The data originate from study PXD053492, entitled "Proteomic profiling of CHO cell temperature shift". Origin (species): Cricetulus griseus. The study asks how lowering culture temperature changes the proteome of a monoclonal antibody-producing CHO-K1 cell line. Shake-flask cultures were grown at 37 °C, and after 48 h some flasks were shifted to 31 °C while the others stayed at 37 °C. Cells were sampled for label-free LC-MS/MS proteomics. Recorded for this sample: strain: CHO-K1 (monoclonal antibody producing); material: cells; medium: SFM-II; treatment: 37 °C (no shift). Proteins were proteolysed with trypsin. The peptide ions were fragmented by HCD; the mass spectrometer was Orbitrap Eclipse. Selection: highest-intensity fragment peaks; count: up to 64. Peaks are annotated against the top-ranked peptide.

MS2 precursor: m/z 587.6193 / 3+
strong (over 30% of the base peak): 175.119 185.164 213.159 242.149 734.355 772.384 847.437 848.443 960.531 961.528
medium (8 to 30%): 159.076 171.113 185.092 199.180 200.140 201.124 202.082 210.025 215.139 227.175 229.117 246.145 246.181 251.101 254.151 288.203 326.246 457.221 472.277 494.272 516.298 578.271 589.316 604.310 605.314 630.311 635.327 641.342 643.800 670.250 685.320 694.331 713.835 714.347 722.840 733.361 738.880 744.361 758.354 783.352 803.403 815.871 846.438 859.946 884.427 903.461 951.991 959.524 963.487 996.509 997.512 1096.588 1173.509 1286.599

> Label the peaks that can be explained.
246.145 → y2
494.272 → b4
641.342 → b5
772.384 → b6
1173.509 → b10
1286.599 → b11
643.800 → b11++
694.331 → b12++
722.840 → b13++
758.354 → b14++
229.117 → y2-NH3
685.320 → b12-H2O++
713.835 → b13-H2O++

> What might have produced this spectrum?
#1 KDIHFMPC[+57.0215]SGLTGANL 0.85
#2 KDIHFMPC[+57.0215]SGLTGANI 0.10
The sequence fits with Ile and with Leu.

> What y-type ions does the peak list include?
y2.